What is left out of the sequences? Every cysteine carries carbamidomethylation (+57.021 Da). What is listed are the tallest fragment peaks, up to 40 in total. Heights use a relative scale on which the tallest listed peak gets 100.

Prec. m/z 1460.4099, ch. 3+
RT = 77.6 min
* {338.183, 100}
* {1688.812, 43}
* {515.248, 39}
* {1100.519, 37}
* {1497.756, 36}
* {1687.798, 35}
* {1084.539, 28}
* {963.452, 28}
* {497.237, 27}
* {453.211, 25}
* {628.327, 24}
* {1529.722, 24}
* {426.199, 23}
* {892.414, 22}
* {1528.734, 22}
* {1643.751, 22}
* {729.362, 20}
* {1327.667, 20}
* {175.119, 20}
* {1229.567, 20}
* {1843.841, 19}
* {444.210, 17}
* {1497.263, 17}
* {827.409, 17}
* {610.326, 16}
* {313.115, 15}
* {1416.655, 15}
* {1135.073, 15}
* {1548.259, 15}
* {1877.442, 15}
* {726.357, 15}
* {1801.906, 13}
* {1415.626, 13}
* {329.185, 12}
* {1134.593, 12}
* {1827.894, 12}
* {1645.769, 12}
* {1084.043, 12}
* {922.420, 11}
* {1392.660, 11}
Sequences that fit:
  ADGSLAIVNTSNAATPITEEGVTPLLTVDLWEHAYYIDYR	90%
PTMs: none
Formula: C197H300N48O65
Calculated mass: 4378.1645 Da
Mass error: +9.9 ppm
Matched intensity: 71%
Backbone bonds with an ion: 18 of 39
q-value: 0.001
Precursor neutral mass: 4378.208 Da
Peak labels:
175.119	y1
313.115	b4-H2O
329.185	int. GSLA
338.183	y2
426.199	b5-H2O
444.210	b5
453.211	y3
497.237	b6-H2O
515.248	b6
610.326	b7-H2O
628.327	b7
729.362	y5
892.414	y6
922.420	y14++
963.452	y7
1084.043	y17++
1084.539	y17++ isotope
1100.519	y8
1134.593	y18++
1229.567	y9
1415.626	y10
1497.263	y25++
1497.756	y25++ isotope
1528.734	y11
1643.751	y12
1843.841	y14

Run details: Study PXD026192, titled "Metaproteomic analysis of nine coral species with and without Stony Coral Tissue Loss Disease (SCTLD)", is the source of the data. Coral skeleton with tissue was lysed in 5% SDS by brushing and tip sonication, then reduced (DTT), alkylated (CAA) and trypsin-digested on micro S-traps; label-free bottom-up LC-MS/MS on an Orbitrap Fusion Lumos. Sample conditions: organism: Diploria labyrinthiformis; material: coral nubbin (tissue with skeleton). Enzyme: trypsin. The instrument in this experiment was Orbitrap Fusion Lumos.